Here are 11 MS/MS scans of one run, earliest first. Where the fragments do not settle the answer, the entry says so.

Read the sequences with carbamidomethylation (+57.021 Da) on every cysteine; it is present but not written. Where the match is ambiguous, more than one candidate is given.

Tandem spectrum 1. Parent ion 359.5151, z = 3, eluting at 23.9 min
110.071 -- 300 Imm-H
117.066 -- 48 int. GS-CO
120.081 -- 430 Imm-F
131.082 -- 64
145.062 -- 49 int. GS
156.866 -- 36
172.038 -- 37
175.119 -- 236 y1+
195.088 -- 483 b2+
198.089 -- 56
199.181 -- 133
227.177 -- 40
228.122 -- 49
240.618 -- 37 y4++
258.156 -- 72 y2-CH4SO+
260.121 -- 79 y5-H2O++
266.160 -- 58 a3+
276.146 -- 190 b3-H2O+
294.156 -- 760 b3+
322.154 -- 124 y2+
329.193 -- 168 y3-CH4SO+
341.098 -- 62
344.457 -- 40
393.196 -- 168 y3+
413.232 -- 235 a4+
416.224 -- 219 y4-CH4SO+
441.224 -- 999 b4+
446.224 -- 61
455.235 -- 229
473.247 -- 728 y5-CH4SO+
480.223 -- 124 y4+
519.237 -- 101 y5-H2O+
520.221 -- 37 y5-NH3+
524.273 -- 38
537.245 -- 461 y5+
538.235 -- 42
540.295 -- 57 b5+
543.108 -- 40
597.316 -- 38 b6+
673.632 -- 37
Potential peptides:
* HGVFVGSAM(ox)R (prob. 99%)
Precursor error: +0.2 ppm | Residues the ladder does not order: H1-G2

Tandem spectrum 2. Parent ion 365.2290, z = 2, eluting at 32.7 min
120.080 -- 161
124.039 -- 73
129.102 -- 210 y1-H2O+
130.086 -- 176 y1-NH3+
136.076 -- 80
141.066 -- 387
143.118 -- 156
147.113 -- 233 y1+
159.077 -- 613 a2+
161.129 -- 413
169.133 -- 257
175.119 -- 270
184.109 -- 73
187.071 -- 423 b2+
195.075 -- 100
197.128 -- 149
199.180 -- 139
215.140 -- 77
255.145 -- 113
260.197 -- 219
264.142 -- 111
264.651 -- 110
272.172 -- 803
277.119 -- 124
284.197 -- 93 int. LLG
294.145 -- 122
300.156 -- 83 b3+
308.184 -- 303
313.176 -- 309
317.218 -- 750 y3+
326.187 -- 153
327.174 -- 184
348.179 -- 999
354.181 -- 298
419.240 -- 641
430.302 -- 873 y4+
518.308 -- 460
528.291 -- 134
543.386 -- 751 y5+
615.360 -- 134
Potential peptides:
* ADILLGK (prob. 85%)
Precursor error: +0.3 ppm | Residues the ladder does not order: A1-D2, L5-G6

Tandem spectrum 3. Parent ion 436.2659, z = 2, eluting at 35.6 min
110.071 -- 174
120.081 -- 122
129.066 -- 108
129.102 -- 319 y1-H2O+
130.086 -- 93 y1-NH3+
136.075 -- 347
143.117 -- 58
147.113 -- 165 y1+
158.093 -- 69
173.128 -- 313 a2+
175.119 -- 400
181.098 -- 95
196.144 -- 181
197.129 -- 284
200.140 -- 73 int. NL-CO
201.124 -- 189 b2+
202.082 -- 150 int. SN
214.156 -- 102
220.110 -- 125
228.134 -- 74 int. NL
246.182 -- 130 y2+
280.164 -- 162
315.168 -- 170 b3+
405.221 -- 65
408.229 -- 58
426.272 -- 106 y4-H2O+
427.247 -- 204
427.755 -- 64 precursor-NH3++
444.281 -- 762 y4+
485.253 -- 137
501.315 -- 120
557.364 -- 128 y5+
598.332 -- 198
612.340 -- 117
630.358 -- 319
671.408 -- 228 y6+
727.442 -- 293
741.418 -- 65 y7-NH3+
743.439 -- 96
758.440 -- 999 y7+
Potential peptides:
* ISNLPTVK (prob. 99%)
Precursor error: -0.3 ppm | Residues the ladder does not order: P5-T6

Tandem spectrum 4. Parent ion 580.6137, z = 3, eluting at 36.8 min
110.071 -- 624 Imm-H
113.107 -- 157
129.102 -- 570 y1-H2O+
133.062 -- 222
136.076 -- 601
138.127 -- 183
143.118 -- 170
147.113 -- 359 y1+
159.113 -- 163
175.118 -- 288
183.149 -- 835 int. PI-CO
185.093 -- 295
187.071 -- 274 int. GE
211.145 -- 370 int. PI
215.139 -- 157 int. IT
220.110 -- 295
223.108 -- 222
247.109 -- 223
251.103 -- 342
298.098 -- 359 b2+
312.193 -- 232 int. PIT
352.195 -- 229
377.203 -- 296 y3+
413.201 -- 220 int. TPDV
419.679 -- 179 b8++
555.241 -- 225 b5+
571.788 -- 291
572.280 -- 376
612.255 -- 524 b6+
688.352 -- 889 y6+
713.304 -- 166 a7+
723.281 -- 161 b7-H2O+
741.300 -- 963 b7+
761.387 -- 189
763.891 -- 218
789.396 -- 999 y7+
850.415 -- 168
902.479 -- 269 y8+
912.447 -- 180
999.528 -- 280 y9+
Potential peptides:
* HCVSAGEPITPDVTEK (prob. 99%)
Precursor error: -0.2 ppm | Residues the ladder does not order: H1-C2, V3-A5, P11-V13, T14-E15

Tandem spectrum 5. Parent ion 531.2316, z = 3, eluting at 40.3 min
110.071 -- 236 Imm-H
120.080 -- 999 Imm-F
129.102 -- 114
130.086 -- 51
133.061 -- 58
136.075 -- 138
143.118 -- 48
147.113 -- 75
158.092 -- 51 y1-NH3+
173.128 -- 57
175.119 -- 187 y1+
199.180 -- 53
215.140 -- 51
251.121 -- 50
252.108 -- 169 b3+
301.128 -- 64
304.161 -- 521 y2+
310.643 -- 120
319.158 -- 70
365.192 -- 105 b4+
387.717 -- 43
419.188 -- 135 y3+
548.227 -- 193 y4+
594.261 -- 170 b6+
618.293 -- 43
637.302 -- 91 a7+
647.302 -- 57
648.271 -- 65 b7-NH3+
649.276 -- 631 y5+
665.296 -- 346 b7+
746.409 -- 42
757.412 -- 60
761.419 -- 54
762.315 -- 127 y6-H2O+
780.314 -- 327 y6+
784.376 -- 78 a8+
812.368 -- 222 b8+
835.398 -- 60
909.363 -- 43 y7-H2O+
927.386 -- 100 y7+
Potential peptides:
* GGHINDAFMTEDER (prob. 99%)
Precursor error: -0.2 ppm | Residues the ladder does not order: G1-H3, N5-D6

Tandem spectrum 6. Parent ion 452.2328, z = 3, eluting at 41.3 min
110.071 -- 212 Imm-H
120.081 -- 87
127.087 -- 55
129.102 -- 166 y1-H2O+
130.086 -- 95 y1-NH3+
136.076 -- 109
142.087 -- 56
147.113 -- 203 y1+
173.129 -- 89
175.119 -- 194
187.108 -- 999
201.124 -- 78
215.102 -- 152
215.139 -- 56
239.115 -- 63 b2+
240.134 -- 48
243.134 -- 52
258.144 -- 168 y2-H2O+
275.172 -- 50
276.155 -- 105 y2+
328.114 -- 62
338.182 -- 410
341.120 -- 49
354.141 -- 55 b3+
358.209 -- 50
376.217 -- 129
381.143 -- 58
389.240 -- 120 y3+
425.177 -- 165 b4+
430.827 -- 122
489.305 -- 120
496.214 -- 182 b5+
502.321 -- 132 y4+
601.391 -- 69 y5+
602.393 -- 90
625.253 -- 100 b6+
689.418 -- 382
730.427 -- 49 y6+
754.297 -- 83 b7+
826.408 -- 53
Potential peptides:
* HTDAAEEVLLEK (prob. 99%)
Precursor error: -0.8 ppm | Residues the ladder does not order: H1-T2

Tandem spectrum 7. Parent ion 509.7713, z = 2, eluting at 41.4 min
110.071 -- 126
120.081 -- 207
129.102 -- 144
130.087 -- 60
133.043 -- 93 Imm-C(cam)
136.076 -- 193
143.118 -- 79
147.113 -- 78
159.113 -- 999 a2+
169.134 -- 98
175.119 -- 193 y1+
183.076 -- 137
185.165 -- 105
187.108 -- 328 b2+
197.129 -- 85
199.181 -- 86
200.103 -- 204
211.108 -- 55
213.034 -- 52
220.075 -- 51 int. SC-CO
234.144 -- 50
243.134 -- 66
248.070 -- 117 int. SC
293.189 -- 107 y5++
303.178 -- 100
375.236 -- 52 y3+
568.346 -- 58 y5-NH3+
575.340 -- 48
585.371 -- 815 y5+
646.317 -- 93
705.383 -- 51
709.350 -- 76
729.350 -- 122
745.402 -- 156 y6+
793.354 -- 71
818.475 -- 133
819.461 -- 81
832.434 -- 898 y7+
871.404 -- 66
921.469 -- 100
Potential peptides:
* SVSCPLLSR (prob. 99%)
Precursor error: +0.3 ppm | Residues the ladder does not order: S1-V2, P5-L6, L7-S8

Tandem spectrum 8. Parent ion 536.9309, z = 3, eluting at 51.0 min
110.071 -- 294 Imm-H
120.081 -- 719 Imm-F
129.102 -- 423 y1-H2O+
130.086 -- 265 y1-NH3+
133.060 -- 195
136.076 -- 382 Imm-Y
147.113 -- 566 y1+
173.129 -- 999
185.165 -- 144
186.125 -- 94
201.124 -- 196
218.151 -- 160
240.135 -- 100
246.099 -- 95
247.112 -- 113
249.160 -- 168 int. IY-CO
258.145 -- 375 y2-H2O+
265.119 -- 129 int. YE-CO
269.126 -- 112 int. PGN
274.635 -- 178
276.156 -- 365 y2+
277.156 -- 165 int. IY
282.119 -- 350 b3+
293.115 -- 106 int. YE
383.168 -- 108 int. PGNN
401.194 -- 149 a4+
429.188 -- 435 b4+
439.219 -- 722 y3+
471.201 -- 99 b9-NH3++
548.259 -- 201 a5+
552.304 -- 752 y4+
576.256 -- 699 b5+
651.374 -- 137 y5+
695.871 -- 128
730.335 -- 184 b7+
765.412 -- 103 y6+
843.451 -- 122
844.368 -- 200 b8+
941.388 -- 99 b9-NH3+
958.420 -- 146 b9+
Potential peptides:
* GSHFFPGNNVIYEK (prob. 99%)
Precursor error: -1.5 ppm | Residues the ladder does not order: G1-H3, P6-G7

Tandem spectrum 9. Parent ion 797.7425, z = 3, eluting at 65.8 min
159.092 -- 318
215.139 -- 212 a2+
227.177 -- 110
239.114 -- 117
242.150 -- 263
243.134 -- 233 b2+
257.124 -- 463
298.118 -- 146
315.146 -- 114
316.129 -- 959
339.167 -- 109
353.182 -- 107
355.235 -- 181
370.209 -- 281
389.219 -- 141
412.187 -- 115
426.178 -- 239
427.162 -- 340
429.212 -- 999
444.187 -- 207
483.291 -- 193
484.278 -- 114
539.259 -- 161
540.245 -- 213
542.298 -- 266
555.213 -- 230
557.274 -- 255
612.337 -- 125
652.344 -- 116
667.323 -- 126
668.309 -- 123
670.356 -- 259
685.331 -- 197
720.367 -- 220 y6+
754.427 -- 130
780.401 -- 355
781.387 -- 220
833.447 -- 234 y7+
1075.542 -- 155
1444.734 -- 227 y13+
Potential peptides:
* LEGPLAAAHSPGPCTVLYEGPVR (prob. 60%)

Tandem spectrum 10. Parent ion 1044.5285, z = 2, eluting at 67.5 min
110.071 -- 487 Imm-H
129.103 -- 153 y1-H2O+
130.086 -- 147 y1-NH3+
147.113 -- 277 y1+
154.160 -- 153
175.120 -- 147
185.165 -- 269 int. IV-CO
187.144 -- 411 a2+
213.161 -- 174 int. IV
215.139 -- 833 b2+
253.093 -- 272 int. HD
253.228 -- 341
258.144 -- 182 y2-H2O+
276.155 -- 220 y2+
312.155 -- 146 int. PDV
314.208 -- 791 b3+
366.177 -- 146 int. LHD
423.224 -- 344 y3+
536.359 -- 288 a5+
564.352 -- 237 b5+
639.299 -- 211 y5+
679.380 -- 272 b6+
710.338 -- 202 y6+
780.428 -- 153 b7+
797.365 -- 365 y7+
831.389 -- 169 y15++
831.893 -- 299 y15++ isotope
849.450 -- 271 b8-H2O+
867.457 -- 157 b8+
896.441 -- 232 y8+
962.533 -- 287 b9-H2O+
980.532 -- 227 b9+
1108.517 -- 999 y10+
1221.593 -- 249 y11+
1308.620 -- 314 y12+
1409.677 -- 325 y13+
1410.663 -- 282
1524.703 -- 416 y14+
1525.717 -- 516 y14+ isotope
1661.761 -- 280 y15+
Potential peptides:
* TIVLHDTSLPDVSATDFEK (prob. 99%)
Precursor error: +0.1 ppm | Residues the ladder does not order: T1-I2, P10-D11, T15-D16

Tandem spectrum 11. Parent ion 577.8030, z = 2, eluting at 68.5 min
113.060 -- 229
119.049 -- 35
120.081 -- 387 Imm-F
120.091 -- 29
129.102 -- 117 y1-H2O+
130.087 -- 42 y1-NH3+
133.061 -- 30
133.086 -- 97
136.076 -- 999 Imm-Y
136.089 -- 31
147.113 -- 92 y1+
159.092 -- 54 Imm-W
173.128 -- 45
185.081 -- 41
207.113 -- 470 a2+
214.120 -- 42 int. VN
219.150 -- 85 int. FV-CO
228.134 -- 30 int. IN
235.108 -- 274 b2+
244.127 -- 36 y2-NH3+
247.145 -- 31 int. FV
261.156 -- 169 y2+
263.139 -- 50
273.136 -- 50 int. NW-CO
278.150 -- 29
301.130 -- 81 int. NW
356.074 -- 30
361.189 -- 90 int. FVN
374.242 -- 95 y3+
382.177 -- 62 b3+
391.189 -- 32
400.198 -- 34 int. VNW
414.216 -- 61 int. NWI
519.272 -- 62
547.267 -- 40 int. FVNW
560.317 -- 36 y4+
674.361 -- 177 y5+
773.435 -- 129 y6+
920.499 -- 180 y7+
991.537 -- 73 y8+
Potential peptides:
* YAFVNWINK (prob. 99%)
Precursor error: -0.5 ppm | Residues the ladder does not order: none

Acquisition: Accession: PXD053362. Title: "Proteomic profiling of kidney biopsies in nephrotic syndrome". The sample was taken from Homo sapiens. Kidney biopsies from children and adults with idiopathic nephrotic syndrome, classified as minimal change disease or focal segmental glomerulosclerosis across three age groups, were laser-microdissected into glomeruli and tubulointerstitium and analysed by label-free proteomics. The aim was to find proteomic patterns related to histological pattern and age. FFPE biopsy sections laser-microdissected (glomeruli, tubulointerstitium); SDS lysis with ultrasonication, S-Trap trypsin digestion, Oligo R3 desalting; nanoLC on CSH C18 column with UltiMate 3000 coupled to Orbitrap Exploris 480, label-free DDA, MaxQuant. Conditions of this sample: material: laser-microdissected kidney biopsy tissue (FFPE); clinical group: idiopathic nephrotic syndrome. The protease used was trypsin. Instrument and fragmentation method: Orbitrap Exploris 480, HCD.